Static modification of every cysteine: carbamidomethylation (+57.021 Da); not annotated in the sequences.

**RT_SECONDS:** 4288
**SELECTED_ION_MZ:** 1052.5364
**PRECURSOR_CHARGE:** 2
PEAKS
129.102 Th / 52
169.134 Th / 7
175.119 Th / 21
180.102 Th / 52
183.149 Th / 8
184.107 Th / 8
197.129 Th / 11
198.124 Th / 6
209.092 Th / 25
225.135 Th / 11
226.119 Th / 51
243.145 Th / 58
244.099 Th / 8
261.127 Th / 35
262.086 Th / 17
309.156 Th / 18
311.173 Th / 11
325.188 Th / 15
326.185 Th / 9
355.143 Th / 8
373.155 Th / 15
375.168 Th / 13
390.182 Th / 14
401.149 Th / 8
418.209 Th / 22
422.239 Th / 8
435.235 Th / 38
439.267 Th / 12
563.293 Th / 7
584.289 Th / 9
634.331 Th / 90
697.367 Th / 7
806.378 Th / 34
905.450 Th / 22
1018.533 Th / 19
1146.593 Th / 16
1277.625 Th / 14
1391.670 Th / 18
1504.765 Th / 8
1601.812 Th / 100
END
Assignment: IM[+15.9949]NKPLNMQLVGDAQPYR
ID confidence: firm, 99%
Also possible: none found
PTMs: oxidation on M2
Elemental formula: C91H150N26O27S2
Share of listed intensity explained: 74%
Cleavages seen: 14 of 17
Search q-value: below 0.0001
From protein: ATP-dependent RNA helicase DeaD (deaD, B4F2C5)
Neutral mass: 2103.058 Da
Order taken from the database: I1-M2, G12-D13, P16-Y17
Ion assignments: y1 175.119, b2-CH4SO 197.129, internal QP-CO 198.124, internal QP 226.119, internal NK 243.145, b2 261.127, internal M[+15.9949]N 262.086, b3-CH4SO 311.173, internal PLN 325.188, b3 375.168, internal M[+15.9949]NK 390.182, y3-NH3 418.209, y3 435.235, b4-CH4SO 439.267, y4 563.293, internal PLNMQ 584.289, y5 634.331, internal PLNMQL 697.367, y7 806.378, y8 905.450, y9 1018.533, y10 1146.593, y11 1277.625, y12 1391.670, y13 1504.765, y14 1601.812

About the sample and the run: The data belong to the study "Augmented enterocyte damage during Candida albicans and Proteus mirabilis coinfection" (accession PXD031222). The study's record names Candida albicans and Proteus mirabilis HI4320. Sample details: strain: HI4320; medium: KBM cell culture medium; treatment: none (unconditioned medium); time: 5 h. Proteolytic enzyme: trypsin. The mass spectrometer used for acquisition was Q Exactive HF.